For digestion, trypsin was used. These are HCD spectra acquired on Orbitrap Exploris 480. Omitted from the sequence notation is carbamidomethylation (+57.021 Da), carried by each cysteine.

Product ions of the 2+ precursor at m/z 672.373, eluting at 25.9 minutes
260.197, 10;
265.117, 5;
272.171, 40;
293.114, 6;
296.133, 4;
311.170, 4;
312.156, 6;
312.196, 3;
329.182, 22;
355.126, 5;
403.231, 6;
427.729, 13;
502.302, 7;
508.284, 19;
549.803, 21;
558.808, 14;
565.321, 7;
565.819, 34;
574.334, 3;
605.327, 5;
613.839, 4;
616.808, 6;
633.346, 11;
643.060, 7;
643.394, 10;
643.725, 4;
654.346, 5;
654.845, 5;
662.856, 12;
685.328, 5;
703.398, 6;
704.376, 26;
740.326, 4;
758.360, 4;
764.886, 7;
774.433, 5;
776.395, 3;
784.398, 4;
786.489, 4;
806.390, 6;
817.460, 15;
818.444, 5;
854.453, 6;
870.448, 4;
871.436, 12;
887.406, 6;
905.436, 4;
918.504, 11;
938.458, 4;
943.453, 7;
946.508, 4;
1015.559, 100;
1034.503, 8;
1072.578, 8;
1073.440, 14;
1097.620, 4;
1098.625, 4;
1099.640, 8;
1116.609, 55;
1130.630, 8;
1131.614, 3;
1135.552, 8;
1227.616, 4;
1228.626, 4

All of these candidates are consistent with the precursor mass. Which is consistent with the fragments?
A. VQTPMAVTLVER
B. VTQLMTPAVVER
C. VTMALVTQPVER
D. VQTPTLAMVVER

D

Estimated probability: 99%
Explained peaks: 311.170 b3-H2O+, 312.156 b3-NH3+, 329.182 b3+, 403.231 y3+, 502.302 y4+, 508.284 y9++, 549.803 y10-H2O++, 558.808 y10++, 704.376 y6+, 817.460 y7+, 918.504 y8+, 1015.559 y9+, 1116.609 y10+